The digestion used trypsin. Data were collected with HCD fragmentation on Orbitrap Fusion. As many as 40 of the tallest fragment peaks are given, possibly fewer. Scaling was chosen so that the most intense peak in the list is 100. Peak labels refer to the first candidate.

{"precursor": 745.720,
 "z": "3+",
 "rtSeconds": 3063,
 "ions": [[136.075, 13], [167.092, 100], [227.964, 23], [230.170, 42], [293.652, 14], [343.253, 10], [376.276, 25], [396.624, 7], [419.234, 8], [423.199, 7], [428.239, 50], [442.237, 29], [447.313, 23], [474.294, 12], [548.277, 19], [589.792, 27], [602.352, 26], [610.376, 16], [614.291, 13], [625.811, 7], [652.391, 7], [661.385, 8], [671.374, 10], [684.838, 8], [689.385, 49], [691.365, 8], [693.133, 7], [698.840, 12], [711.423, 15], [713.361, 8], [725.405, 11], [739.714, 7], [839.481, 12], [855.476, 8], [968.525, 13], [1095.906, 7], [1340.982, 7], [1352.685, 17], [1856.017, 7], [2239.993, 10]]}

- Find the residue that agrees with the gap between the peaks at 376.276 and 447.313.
  Gap: 71.037 | Match: alanine (A) | Residue mass: 71.037

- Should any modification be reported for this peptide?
  Yes, modified as follows: a TMT 6/10/11-plex tag on the N-terminus, carbamidomethylation on H5 and a TMT 6/10/11-plex tag on K15.

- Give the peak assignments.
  [(376.276, "y(1) +K(+229.16)"), (447.313, "y(2) +A"), (610.376, "y(3) +Y"), (711.423, "y(4) +T"), (839.481, "y(5) +Q"), (968.525, "y(6) +E"), (1352.685, "y(10)"), (343.253, "b(1) +(+229.16)-L"), (474.294, "b(2) +M"), (602.352, "b(3) +Q"), (689.385, "b(4) +S"), (442.237, "b(5)²⁺ +H(+57.02)"), (548.277, "b(7)²⁺ +PD"), (698.840, "b(10)²⁺ +TAE"), (671.374, "b(4)-H2O"), (589.792, "b(8)-H2O²⁺"), (625.811, "b(9)-NH3²⁺"), (661.385, "a(4)"), (739.714, "precursor-H2O³⁺"), (136.075, "imm Y"), (230.170, "whole tag")]

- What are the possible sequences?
  (+229.16)-LMQSH(+57.02)PDTAEQTYAK(+229.16)
ID confidence: 0.90

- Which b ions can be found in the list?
  b1, b2, b3, b4, b5, b7 and b10.

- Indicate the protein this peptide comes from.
  Spectrin alpha chain (alpha-Spec, P13395), residues 1247 to 1261.

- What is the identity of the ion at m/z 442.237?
  You are looking at b(5)²⁺ at m/z 442.237, which corresponds to the first 5 residues (LMQSH), charge 2+.